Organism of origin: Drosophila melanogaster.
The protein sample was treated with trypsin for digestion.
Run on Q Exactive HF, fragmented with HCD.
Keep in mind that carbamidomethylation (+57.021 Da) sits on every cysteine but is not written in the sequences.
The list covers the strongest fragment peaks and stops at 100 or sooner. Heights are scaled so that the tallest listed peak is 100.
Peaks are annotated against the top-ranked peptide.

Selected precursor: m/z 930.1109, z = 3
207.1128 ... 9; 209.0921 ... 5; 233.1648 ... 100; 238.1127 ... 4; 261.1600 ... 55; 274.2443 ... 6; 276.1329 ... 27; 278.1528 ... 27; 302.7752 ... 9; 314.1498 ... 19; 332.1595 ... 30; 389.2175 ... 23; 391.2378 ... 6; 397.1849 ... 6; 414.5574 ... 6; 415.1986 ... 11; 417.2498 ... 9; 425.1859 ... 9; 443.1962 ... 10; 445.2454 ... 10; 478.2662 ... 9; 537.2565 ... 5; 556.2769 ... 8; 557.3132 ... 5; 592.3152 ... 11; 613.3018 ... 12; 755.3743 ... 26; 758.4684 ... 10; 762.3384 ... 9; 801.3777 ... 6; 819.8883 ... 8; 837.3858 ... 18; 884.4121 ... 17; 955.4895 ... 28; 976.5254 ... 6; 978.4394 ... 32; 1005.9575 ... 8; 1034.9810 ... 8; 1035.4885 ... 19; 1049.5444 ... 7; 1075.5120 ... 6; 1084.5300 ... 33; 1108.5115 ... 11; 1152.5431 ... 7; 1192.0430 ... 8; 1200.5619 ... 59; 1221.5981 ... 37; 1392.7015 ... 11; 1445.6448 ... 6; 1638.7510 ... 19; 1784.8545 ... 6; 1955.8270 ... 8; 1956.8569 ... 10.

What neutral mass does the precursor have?
Computed: 2787.311 Da. Method: (m/z − 1.00728) × 3.

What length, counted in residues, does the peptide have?
The peptide has 24 residues.

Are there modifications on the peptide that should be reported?
No reportable modification.

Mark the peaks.
278.1528 = y2 +MK, 391.2378 = y3 +I, 478.2662 = y4 +S, 592.3152 = y5 +N, 755.3743 = y6 +Y, 955.4895 = y8 +TV, 1084.5300 = y9 +E, 1221.5981 = y10 +H, 1638.7510 = y14, 819.8883 = y14(2+), 884.4121 = y15(2+) +E, 1955.8270 = y17 +GM, 978.4394 = y17(2+), 1034.9810 = y18(2+) +L, 1108.5115 = y19(2+) +F, 1200.5619 = y21(2+) +PS, 261.1600 = b2 +LF, 389.2175 = b3 +Q, 1192.0430 = y21-17(2+), 556.2769 = b5-17, 233.1648 = a2, 276.1329 = internal FQ, 314.1498 = internal PSF-18, 332.1595 = internal PSF, 445.2454 = internal PSFL, 1035.4885 = y18(2+) isotope

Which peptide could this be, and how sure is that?
LFQPSFLGMESCGIHETVYNSIMK - near certain

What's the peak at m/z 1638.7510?
m/z 1638.7510 is labelled y14, which refers to the last 14 residues (SCGIHETVYNSIMK), charge 1+.

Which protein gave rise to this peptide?
Actin-87E (Act87E, P10981), residues 262 to 285 (shared; other genes: 4).

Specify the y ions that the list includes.
y2, y3, y4, y5, y6, y8, y9, y10, y14, y15, y17, y18, y19 and y21.

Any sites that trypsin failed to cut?
Missed cleavages: none.